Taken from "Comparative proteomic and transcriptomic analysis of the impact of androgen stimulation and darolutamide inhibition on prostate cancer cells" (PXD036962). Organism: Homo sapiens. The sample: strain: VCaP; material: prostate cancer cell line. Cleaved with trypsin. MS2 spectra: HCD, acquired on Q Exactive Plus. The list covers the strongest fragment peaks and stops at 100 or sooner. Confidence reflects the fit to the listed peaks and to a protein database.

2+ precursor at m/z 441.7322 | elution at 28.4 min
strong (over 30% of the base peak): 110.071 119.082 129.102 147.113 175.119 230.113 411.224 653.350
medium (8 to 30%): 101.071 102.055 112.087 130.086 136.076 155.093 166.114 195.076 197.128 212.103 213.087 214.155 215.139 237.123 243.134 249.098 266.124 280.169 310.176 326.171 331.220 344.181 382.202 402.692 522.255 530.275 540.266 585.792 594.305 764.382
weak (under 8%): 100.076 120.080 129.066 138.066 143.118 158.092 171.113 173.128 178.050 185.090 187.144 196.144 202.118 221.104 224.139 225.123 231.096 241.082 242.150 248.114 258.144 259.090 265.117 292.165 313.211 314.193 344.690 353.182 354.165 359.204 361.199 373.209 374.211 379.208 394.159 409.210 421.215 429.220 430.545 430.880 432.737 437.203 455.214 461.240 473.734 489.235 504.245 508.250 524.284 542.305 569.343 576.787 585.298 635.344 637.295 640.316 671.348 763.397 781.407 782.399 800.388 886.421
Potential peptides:
  TQLETYK, probability 99%
Precursor error: +0.5 ppm; Matched intensity: 38%; Bonds covered: 6 of 6; From protein: Protein Hook homolog 1 (HOOK1, Q9UJC3); Precursor neutral mass: 881.450 Da; Stretches of unproven order: none
Fragment matches:
ion	m/z
y(1)	147.11
y(2)	310.18
y(3)	411.22
y(4)	540.27
y(5)	653.35
y(6)	781.41
b(2)	230.11
y(1)-H2O	129.10
y(1)-NH3	130.09
y(2)-H2O	292.17
y(4)-H2O	522.26
y(5)-H2O	635.34
y(6)-H2O	763.40
y(6)-NH3	764.38
y(6)-H2O++	382.20
b(2)-H2O	212.10
b(2)-NH3	213.09
b(3)-NH3	326.17
b(4)-NH3	455.21
a(2)	202.12
int. LET	344.18
int. ETY	394.16
Imm-Q	101.07
Imm-E	102.06
Imm-Y	136.08